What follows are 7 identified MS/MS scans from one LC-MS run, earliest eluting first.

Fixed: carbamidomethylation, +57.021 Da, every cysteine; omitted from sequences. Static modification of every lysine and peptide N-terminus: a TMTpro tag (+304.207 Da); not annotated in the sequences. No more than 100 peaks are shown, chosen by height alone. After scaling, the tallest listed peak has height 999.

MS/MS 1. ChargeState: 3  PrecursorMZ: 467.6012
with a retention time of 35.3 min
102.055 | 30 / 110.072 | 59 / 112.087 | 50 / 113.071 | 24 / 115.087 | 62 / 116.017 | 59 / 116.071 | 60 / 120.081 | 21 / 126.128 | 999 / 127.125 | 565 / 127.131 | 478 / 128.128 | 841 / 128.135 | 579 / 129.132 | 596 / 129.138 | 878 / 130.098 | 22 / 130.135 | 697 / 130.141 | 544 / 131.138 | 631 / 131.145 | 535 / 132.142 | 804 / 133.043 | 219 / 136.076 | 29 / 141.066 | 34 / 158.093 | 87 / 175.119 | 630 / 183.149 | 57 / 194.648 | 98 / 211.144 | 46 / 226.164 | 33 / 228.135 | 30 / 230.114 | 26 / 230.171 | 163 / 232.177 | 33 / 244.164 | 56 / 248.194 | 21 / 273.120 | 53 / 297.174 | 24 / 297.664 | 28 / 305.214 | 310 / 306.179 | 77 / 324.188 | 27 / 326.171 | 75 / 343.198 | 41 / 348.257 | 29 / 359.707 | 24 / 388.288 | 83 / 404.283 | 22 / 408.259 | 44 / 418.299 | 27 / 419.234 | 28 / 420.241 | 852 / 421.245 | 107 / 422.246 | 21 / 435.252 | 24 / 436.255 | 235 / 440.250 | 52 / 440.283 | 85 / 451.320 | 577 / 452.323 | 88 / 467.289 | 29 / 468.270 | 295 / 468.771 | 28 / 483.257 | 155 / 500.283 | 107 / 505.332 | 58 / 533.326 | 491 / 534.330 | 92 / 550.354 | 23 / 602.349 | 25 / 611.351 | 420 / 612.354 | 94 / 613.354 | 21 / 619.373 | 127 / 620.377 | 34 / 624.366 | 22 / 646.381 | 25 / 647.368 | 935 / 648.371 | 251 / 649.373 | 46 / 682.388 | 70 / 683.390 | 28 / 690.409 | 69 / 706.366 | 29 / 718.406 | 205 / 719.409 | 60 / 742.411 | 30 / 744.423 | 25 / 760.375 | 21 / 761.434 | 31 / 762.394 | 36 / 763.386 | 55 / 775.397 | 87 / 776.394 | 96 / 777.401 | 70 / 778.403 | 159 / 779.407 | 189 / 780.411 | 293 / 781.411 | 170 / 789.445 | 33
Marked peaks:
m/z 126.128: reporter ion
m/z 127.125: reporter ion
m/z 127.131: reporter ion
m/z 128.128: reporter ion
m/z 128.135: reporter ion
m/z 129.132: reporter ion
m/z 129.138: reporter ion
m/z 130.135: reporter ion
m/z 130.141: reporter ion
m/z 131.138: reporter ion
m/z 131.145: reporter ion
m/z 132.142: reporter ion
m/z 133.043: imm C(cam)
m/z 226.164: y1(2+)
m/z 228.135: int LN
m/z 297.664: y2-NH3(2+)
m/z 305.214: cleaved tag
m/z 306.179: y2(2+)
m/z 420.241: b1
m/z 421.245: b1 isotope
m/z 422.246: b1 2nd isotope
m/z 451.320: y1
m/z 452.323: y1 isotope
m/z 505.332: a2
m/z 533.326: b2
m/z 534.330: b2 isotope
m/z 611.351: y2
m/z 612.354: y2 isotope
m/z 613.354: y2 2nd isotope
m/z 619.373: a3
m/z 620.377: a3 isotope
m/z 647.368: b3
m/z 648.371: b3 isotope
m/z 649.373: b3 2nd isotope
m/z 682.388: y3
m/z 683.390: y3 isotope
m/z 690.409: a4
m/z 718.406: b4
m/z 719.409: b4 isotope
m/z 789.445: b5
Suggested sequence: DLNAACK isolated at M+1
Confidence: secure
Measured neutral mass: 1399.782 Da (M+1 peak)

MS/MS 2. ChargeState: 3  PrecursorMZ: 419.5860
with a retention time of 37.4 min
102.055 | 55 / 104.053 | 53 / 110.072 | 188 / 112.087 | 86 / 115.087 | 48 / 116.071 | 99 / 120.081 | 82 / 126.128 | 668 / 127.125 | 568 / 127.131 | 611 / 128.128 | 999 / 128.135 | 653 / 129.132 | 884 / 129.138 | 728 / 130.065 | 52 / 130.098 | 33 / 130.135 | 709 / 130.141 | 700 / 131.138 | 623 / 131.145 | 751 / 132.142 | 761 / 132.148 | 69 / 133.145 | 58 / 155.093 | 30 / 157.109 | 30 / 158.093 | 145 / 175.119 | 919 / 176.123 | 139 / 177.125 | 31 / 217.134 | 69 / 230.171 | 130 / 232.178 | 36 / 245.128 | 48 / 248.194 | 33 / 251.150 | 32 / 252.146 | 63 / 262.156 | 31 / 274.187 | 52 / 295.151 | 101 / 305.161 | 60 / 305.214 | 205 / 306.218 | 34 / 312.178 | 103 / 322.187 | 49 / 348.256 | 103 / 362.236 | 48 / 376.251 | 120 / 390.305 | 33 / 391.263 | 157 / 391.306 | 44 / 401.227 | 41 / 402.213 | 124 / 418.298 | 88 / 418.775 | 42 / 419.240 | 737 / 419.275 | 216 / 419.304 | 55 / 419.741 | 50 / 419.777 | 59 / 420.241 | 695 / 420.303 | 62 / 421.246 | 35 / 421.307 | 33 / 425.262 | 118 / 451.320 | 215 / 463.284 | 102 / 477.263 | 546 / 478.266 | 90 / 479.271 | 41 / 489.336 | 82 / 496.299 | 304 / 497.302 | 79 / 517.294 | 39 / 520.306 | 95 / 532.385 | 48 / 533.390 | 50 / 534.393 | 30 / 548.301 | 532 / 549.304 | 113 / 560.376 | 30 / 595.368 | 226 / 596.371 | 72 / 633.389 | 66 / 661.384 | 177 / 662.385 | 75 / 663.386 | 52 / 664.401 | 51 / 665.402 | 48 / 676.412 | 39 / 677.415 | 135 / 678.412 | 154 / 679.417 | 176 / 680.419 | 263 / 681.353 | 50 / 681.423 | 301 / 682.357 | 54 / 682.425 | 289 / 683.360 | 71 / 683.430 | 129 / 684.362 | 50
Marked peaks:
m/z 110.072: imm H
m/z 112.087: imm R-NH3
m/z 126.128: reporter ion
m/z 127.125: reporter ion
m/z 127.131: reporter ion
m/z 128.128: reporter ion
m/z 128.135: reporter ion
m/z 129.132: reporter ion
m/z 129.138: reporter ion
m/z 130.135: reporter ion
m/z 130.141: reporter ion
m/z 131.138: reporter ion
m/z 131.145: reporter ion
m/z 132.142: reporter ion
m/z 132.148: reporter ion
m/z 133.145: reporter ion
m/z 157.109: y1-H2O
m/z 158.093: y1-NH3
m/z 175.119: y1
m/z 176.123: y1 isotope
m/z 177.125: y1 2nd isotope
m/z 251.150: int LH
m/z 295.151: y2-NH3
m/z 305.214: cleaved tag
m/z 306.218: cleaved tag isotope
m/z 312.178: y2
m/z 322.187: int ALH
m/z 362.236: b1
m/z 425.262: y3
m/z 477.263: b2
m/z 478.266: b2 isotope
m/z 479.271: b2 2nd isotope
m/z 496.299: y4
m/z 497.302: y4 isotope
m/z 520.306: a3
m/z 548.301: b3
m/z 549.304: b3 isotope
m/z 595.368: y5
m/z 596.371: y5 isotope
m/z 633.389: a4
m/z 661.384: b4
m/z 662.385: b4 isotope
m/z 663.386: b4 2nd isotope
Suggested sequence: GDAIVALHR isolated at M+1
Confidence: secure
Measured neutral mass: 1255.736 Da (M+1 peak)

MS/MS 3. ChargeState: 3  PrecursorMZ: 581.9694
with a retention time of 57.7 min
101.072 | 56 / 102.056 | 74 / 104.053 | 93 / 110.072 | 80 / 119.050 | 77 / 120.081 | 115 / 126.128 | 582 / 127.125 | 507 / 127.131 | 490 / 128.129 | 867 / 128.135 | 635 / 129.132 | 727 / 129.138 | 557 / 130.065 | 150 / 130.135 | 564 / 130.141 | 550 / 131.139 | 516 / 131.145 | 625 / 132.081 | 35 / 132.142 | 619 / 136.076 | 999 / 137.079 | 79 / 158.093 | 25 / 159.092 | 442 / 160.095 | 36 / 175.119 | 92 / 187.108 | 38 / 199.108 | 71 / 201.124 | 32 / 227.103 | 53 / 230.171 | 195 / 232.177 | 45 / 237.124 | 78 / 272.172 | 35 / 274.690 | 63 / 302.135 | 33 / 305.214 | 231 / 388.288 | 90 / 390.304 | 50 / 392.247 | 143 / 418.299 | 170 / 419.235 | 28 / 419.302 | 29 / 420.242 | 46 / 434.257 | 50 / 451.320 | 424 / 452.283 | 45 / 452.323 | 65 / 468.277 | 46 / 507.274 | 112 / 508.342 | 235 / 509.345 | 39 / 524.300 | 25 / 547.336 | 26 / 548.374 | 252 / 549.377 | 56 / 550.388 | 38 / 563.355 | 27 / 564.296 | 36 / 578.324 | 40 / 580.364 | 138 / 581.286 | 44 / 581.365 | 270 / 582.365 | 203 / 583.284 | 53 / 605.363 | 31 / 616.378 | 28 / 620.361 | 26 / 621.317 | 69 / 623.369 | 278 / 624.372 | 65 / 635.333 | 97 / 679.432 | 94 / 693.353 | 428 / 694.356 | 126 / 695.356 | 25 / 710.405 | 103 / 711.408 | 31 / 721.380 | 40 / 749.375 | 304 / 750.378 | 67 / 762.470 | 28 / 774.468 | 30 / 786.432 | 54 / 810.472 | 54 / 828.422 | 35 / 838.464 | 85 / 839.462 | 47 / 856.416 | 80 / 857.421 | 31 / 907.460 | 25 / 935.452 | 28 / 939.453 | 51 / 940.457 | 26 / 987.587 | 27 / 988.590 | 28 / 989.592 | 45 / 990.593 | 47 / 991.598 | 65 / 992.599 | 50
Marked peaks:
m/z 126.128: reporter ion
m/z 127.125: reporter ion
m/z 127.131: reporter ion
m/z 128.129: reporter ion
m/z 128.135: reporter ion
m/z 129.132: reporter ion
m/z 129.138: reporter ion
m/z 130.135: reporter ion
m/z 130.141: reporter ion
m/z 131.139: reporter ion
m/z 131.145: reporter ion
m/z 132.142: reporter ion
m/z 136.076: imm Y
m/z 137.079: imm Y isotope
m/z 159.092: imm W
m/z 160.095: imm W isotope
m/z 305.214: cleaved tag
m/z 392.247: b1
m/z 451.320: y1
m/z 452.323: y1 isotope
m/z 508.342: y2
m/z 509.345: y2 isotope
m/z 578.324: b2
m/z 605.363: y3-H2O
m/z 623.369: y3
m/z 624.372: y3 isotope
m/z 693.353: b3
m/z 694.356: b3 isotope
m/z 695.356: b3 2nd isotope
m/z 786.432: y4
m/z 828.422: a4
m/z 856.416: b4
m/z 857.421: b4 isotope
m/z 939.453: b5-H2O
m/z 940.457: b5-H2O isotope
Suggested sequence: SWDYTYDGK isolated at M+1
Confidence: secure
Measured neutral mass: 1742.886 Da (M+1 peak)

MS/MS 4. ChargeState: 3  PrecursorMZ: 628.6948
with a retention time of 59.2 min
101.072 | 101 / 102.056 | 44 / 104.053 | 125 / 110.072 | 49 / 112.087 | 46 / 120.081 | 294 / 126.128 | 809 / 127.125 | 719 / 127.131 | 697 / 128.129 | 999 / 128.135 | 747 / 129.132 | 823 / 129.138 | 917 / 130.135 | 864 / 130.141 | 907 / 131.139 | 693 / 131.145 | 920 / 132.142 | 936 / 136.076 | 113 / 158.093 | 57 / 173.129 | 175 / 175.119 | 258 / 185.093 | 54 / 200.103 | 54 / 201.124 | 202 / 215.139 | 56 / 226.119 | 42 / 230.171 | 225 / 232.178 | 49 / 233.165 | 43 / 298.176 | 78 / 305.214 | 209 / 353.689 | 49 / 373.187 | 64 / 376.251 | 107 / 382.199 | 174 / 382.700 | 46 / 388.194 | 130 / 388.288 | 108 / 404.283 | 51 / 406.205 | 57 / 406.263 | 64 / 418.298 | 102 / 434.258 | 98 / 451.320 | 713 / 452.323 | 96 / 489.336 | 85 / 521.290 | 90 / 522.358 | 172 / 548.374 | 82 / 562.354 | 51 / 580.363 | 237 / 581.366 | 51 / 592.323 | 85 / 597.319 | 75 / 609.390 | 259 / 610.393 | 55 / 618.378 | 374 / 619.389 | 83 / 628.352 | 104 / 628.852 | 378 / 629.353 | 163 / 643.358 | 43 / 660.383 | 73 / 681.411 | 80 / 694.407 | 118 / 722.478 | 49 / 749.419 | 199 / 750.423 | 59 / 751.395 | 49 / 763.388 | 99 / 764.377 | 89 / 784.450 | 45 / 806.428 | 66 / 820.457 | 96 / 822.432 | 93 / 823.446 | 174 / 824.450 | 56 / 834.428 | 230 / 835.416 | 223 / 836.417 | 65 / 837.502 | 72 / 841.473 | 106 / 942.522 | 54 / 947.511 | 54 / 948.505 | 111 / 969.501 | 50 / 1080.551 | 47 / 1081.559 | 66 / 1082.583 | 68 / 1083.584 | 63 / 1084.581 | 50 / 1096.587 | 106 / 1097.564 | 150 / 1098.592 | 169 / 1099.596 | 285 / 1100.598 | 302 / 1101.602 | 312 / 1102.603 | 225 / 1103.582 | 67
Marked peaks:
m/z 126.128: reporter ion
m/z 127.125: reporter ion
m/z 127.131: reporter ion
m/z 128.129: reporter ion
m/z 128.135: reporter ion
m/z 129.132: reporter ion
m/z 129.138: reporter ion
m/z 130.135: reporter ion
m/z 130.141: reporter ion
m/z 131.139: reporter ion
m/z 131.145: reporter ion
m/z 132.142: reporter ion
m/z 305.214: cleaved tag
m/z 406.263: b1
m/z 451.320: y1
m/z 452.323: y1 isotope
m/z 521.290: b2
m/z 522.358: y2
m/z 592.323: b3
m/z 609.390: y3
m/z 610.393: y3 isotope
m/z 722.478: y4
m/z 763.388: b5
m/z 806.428: a6
m/z 834.428: b6
m/z 837.502: y5
m/z 947.511: b7
Suggested sequence: TDANGALVDISAK isolated at M+1
Confidence: secure
Measured neutral mass: 1883.063 Da (M+1 peak)

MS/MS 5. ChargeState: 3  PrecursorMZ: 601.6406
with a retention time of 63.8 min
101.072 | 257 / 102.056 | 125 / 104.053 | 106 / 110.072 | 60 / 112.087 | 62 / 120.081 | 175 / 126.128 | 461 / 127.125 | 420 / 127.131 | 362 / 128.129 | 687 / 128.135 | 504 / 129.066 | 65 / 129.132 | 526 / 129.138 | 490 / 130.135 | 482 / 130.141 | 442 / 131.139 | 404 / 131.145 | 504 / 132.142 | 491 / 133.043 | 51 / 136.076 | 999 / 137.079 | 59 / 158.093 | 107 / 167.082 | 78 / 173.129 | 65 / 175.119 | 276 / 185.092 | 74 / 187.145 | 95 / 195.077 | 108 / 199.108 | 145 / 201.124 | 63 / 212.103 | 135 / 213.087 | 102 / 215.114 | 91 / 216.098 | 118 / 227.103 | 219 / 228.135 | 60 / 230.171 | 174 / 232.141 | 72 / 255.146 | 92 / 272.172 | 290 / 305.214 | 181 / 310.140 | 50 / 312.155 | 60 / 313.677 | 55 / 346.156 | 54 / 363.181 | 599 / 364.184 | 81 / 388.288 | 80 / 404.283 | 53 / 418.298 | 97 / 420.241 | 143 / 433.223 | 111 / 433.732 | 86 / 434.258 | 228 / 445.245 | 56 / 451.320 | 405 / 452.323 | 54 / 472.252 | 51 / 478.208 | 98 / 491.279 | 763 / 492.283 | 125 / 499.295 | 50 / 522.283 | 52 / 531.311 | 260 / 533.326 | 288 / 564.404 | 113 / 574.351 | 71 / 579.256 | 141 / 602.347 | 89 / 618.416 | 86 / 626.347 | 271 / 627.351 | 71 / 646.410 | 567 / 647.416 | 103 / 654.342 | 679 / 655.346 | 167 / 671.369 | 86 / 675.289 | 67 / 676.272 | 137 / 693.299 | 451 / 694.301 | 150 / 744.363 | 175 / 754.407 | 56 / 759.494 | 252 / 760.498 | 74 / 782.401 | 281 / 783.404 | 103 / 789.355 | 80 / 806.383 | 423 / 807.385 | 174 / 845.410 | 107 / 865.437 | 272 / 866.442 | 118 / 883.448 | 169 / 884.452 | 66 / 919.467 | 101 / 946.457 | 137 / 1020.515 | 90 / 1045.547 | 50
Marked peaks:
m/z 101.072: imm Q
m/z 102.056: imm E
m/z 104.053: imm M
m/z 112.087: imm R-NH3
m/z 126.128: reporter ion
m/z 127.125: reporter ion
m/z 127.131: reporter ion
m/z 128.129: reporter ion
m/z 128.135: reporter ion
m/z 129.132: reporter ion
m/z 129.138: reporter ion
m/z 130.135: reporter ion
m/z 130.141: reporter ion
m/z 131.139: reporter ion
m/z 131.145: reporter ion
m/z 132.142: reporter ion
m/z 136.076: imm Y
m/z 137.079: imm Y isotope
m/z 158.093: y1-NH3
m/z 175.119: y1
m/z 215.114: y2-NH3
m/z 216.098: int NT
m/z 228.135: int LN
m/z 232.141: y2
m/z 305.214: cleaved tag
m/z 346.156: y3-NH3
m/z 363.181: y3
m/z 364.184: y3 isotope
m/z 434.258: b1
m/z 478.208: y4
m/z 491.279: b2
m/z 492.283: b2 isotope
m/z 579.256: y5
m/z 626.347: a3
m/z 627.351: a3 isotope
m/z 654.342: b3
m/z 655.346: b3 isotope
m/z 675.289: y6-H2O
m/z 676.272: y6-NH3
m/z 693.299: y6
m/z 694.301: y6 isotope
m/z 754.407: a4
m/z 782.401: b4
m/z 783.404: b4 isotope
m/z 789.355: y7-NH3
m/z 806.383: y7
m/z 807.385: y7 isotope
m/z 865.437: b5-H2O
m/z 866.442: b5-H2O isotope
m/z 883.448: b5
m/z 884.452: b5 isotope
m/z 919.467: y8
m/z 1020.515: y9
Suggested sequence: EGYQTLLNTDMGR isolated at M+1
Confidence: secure
Measured neutral mass: 1801.900 Da (M+1 peak)

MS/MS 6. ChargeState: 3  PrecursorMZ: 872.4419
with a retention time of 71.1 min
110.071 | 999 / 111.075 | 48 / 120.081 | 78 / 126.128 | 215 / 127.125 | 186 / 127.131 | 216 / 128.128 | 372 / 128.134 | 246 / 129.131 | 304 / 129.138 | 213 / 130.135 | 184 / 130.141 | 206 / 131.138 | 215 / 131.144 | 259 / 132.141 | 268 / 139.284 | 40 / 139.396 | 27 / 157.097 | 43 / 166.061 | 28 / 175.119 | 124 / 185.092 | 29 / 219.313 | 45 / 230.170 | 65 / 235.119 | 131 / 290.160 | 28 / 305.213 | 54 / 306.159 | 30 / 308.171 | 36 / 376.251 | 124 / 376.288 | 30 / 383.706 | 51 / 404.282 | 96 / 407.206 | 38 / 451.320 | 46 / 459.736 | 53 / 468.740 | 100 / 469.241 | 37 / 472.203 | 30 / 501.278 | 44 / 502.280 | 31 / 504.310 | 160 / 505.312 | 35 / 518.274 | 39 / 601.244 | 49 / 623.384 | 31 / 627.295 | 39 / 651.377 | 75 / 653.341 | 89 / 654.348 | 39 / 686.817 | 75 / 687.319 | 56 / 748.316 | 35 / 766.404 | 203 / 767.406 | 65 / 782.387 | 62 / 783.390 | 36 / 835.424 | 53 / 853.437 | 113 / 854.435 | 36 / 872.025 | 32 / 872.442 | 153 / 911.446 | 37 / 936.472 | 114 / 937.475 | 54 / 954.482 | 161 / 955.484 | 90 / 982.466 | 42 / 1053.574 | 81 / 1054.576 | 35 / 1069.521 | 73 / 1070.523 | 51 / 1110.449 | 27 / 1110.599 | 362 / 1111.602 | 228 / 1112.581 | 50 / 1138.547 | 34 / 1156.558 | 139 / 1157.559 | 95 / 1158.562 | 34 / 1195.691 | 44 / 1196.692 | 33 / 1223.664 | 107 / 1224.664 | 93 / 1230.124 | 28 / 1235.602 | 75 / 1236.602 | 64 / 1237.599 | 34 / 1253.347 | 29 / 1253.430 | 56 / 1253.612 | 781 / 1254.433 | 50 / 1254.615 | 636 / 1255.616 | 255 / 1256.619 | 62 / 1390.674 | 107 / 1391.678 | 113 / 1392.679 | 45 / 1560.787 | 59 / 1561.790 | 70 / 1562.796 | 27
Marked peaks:
m/z 110.071: imm H
m/z 111.075: imm H isotope
m/z 120.081: imm F
m/z 126.128: reporter ion
m/z 127.125: reporter ion
m/z 127.131: reporter ion
m/z 128.128: reporter ion
m/z 128.134: reporter ion
m/z 129.131: reporter ion
m/z 129.138: reporter ion
m/z 130.135: reporter ion
m/z 130.141: reporter ion
m/z 131.138: reporter ion
m/z 131.144: reporter ion
m/z 132.141: reporter ion
m/z 157.097: int VG
m/z 175.119: y1
m/z 185.092: int PS
m/z 235.119: int HP
m/z 305.213: cleaved tag
m/z 306.159: y2
m/z 308.171: int GIH
m/z 376.251: b1
m/z 407.206: y3
m/z 472.203: int PSSAE
m/z 504.310: b2
m/z 505.312: b2 isotope
m/z 601.244: int PSSAEE
m/z 623.384: a3
m/z 627.295: y11(2+)
m/z 651.377: b3
m/z 653.341: y5
m/z 654.348: y5 isotope
m/z 686.817: y12-H2O(2+)
m/z 687.319: y12-H2O(2+) isotope
m/z 766.404: b4
m/z 767.406: b4 isotope
m/z 782.387: y6
m/z 783.390: y6 isotope
m/z 835.424: b5-H2O
m/z 853.437: b5
m/z 854.435: b5 isotope
m/z 936.472: b6-H2O
m/z 937.475: b6-H2O isotope
m/z 954.482: b6
m/z 955.484: b6 isotope
m/z 982.466: y8
m/z 1223.664: b9
m/z 1224.664: b9 isotope
Suggested sequence: AQFDSTVGIHPSSAEEFVTMR isolated at M+2
Confidence: secure
Measured neutral mass: 2614.304 Da (M+2 peak)

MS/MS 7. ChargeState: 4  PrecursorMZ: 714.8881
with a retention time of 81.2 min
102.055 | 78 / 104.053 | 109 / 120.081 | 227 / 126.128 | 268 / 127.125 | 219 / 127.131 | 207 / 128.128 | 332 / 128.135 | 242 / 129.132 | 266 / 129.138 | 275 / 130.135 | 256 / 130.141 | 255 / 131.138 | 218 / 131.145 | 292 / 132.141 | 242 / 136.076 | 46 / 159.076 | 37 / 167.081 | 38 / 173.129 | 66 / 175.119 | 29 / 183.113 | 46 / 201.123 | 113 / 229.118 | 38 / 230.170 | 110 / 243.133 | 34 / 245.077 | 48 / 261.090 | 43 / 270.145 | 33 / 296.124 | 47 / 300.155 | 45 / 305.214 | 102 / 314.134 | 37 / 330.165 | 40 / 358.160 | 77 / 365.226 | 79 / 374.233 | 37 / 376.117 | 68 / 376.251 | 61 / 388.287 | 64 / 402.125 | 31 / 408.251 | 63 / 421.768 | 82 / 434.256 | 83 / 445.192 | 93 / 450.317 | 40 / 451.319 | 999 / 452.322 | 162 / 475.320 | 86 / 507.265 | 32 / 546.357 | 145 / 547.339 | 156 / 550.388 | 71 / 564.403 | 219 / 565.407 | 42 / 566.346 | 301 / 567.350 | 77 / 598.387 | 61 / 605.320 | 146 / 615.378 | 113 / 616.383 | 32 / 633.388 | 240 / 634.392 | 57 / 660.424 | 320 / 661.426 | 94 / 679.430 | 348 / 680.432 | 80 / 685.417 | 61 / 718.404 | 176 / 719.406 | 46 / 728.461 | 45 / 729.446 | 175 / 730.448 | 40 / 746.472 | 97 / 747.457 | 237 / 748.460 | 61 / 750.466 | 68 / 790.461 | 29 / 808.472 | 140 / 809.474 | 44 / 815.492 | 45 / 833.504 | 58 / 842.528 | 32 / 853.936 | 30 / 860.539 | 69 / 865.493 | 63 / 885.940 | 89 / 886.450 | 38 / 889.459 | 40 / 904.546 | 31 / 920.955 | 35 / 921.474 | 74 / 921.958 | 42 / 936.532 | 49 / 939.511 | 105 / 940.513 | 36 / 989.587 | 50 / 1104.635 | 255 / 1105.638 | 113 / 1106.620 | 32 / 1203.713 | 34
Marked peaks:
m/z 104.053: imm M
m/z 126.128: reporter ion
m/z 127.125: reporter ion
m/z 127.131: reporter ion
m/z 128.128: reporter ion
m/z 128.135: reporter ion
m/z 129.132: reporter ion
m/z 129.138: reporter ion
m/z 130.135: reporter ion
m/z 130.141: reporter ion
m/z 131.138: reporter ion
m/z 131.145: reporter ion
m/z 132.141: reporter ion
m/z 300.155: int IAD
m/z 305.214: cleaved tag
m/z 376.251: b1
m/z 402.125: int GNDD
m/z 451.319: y1
m/z 452.322: y1 isotope
m/z 475.320: b2
m/z 546.357: b3
m/z 566.346: y2
m/z 567.350: y2 isotope
m/z 615.378: b4-H2O
m/z 616.383: b4-H2O isotope
m/z 633.388: b4
m/z 634.392: b4 isotope
m/z 679.430: y3
m/z 680.432: y3 isotope
m/z 728.461: b5-H2O
m/z 746.472: b5
m/z 750.466: y4
m/z 815.492: b6-H2O
m/z 833.504: b6
m/z 865.493: y5
m/z 904.546: b7
m/z 936.532: y6
Suggested sequence: AVASISAGNDDLIGSMIADAIDK isolated at M+1
Confidence: probable
Other candidates: AVASISAGN(deam)DDLIGSMIADAIDK (outside chance)
The extra dalton could be deamidation or an isotope peak.
Measured neutral mass: 2855.523 Da (M+1 peak)

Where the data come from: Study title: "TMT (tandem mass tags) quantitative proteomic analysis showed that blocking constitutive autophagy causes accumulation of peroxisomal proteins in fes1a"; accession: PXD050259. Origin (species): Arabidopsis thaliana. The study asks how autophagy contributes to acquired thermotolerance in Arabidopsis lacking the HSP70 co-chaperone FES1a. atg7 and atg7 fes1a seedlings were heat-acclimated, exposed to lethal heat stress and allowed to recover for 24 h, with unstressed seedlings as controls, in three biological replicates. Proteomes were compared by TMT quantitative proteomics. Conditions of this sample: material: seedlings; medium: MS solid medium. The digest was prepared with trypsin. Instrument and fragmentation method: Q Exactive HF, HCD.